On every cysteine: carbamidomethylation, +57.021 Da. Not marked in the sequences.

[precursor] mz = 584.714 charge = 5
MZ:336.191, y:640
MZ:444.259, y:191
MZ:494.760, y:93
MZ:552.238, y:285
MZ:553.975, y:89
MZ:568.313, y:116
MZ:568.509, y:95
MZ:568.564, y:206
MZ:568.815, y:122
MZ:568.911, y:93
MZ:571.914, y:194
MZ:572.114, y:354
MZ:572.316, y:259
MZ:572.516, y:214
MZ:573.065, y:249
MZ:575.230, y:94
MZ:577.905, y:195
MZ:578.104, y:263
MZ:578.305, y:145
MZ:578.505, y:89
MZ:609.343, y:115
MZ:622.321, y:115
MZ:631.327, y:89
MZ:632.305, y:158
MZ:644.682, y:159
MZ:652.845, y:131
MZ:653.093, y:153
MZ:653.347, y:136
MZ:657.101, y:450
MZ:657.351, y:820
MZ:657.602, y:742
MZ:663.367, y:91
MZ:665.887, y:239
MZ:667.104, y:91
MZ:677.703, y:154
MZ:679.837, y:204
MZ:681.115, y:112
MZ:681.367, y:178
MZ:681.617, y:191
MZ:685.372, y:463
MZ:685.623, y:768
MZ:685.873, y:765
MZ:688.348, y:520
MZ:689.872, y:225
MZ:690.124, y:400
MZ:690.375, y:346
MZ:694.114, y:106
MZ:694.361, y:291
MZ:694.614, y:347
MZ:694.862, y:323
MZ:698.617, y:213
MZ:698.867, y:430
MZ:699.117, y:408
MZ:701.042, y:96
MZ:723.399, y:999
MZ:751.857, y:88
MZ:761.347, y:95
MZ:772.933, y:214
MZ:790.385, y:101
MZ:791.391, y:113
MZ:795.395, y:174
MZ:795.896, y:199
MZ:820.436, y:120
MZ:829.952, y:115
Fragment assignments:
y(6): 820.436
y(10)++: 609.343
y(11)++ +I: 665.887
y(11)+++: 444.259
y(12)++ +D: 723.399
y(13)++ +V: 772.933
y(14)++ +N: 829.952
y(17)+++ +TAT: 644.682
y(18)+++ +V: 677.703
b(5): 632.305
b(6) +E: 761.347
b(8)++ +KV: 494.760
b(11)++ +TAT: 631.327
b(12)++ +N: 688.348
b(14)++ +VD: 795.395
b(5)-CH4SO: 568.313
b(11)-H2O++: 622.321
b(12)-NH3++: 679.837
precursor-CH4SO^5: 571.914
precursor-CH4SO^5 iso1: 572.114
precursor-CH4SO^5 iso2: 572.316
precursor-CH4SO^5 iso3: 572.516
b(14)++ iso1: 795.896
Candidate peptides:
1) KQVM[Oxidation]EEKVTATNVDIARVAPKYHLY [90%]
Elemental formula: C130H211N35O39S | Matched intensity: 31% | Protein: Proteasome subunit alpha type (CHLRE_17g724350v5, A8J6K9) | Taxon: Chlamydomonas reinhardtii | Precursor neutral mass: 2918.534 Da | Residues whose order the peaks leave open: K1-E5, T9-T11, A16-A19, P20-Y25

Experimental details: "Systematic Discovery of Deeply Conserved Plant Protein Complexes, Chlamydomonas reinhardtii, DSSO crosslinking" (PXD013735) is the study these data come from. Biological source: Chlamydomonas reinhardtii. Native lysate fractionated on BioSep SEC-s-4000; fractions crosslinked with 0.5 mM DSSO for 1 h, ultrafiltered, reduced/alkylated, digested with trypsin or chymotrypsin, C18 desalted; Orbitrap Fusion Lumos, 135 min data-dependent MS2 (CID) and MS3 (HCD) crosslink method. Sample conditions: run type: fraction series; strain: UTEX 90; material: whole-cell native extract; treatment: DSSO crosslinking (0.5 mM, 1 hour); extract: size exclusion chromatography fraction of native extract; fraction: SEC fraction 16. The protein sample was treated with chymotrypsin for digestion. Spectra were acquired by CID fragmentation; the instrument was Orbitrap Fusion Lumos.